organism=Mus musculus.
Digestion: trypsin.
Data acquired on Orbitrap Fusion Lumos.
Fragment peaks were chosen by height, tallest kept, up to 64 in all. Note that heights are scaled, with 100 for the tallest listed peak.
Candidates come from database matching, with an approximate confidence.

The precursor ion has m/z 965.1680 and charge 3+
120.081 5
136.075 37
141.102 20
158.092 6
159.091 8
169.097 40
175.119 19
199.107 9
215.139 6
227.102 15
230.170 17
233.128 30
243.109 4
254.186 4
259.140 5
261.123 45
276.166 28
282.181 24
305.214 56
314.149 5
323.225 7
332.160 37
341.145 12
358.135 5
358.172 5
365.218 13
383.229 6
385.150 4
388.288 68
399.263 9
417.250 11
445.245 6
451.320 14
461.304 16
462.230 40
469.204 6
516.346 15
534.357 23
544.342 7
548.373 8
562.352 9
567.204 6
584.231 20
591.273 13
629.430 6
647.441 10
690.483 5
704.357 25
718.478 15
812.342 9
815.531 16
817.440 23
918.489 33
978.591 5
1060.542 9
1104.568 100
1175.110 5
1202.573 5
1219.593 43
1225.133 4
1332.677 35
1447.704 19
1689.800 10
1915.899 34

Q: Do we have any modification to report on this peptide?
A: Yes, this peptide has a TMTpro tag on K6.

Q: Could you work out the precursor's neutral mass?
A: 2892.482 Da; that is (m/z − 1.00728) times 3.

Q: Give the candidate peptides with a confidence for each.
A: YPALTK[+304.2071]PENQDIDWTLLEGETR (near certain)

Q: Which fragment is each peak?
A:
m/z 136.075: imm Y
m/z 141.102: internal PA-CO
m/z 158.092: y1-NH3
m/z 159.091: imm W
m/z 169.097: internal PA
m/z 175.119: y1
m/z 199.107: internal PE-CO
m/z 215.139: internal LT
m/z 227.102: internal PE
m/z 233.128: a2
m/z 243.109: internal NQ
m/z 259.140: y2-NH3
m/z 261.123: b2
m/z 276.166: y2
m/z 282.181: internal PAL
m/z 305.214: cleaved tag
m/z 314.149: b3-H2O
m/z 332.160: b3
m/z 341.145: internal PEN
m/z 358.135: internal NQD
m/z 383.229: internal PALT
m/z 417.250: a4
m/z 445.245: b4
m/z 462.230: y4
m/z 469.204: internal PENQ
m/z 516.346: internal TK[+304.2071]-H2O
m/z 534.357: internal TK[+304.2071]
m/z 584.231: internal PENQD
m/z 591.273: y5
m/z 629.430: internal LTK[+304.2071]-H2O
m/z 647.441: internal LTK[+304.2071]
m/z 704.357: y6
m/z 718.478: internal ALTK[+304.2071]
m/z 815.531: internal PALTK[+304.2071]
m/z 817.440: y7
m/z 918.489: y8
m/z 978.591: b6
m/z 1104.568: y9
m/z 1202.573: y10-NH3
m/z 1219.593: y10
m/z 1225.133: y18++
m/z 1332.677: y11
m/z 1447.704: y12
m/z 1689.800: y14
m/z 1915.899: y16

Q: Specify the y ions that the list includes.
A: y1, y2, y4, y5, y6, y7, y8, y9, y10, y11, y12, y14, y16 and y18.

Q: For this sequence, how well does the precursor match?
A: Theoretical m/z = 965.1683, thus error = -0.3 ppm.

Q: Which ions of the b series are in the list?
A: b2, b3, b4 and b6.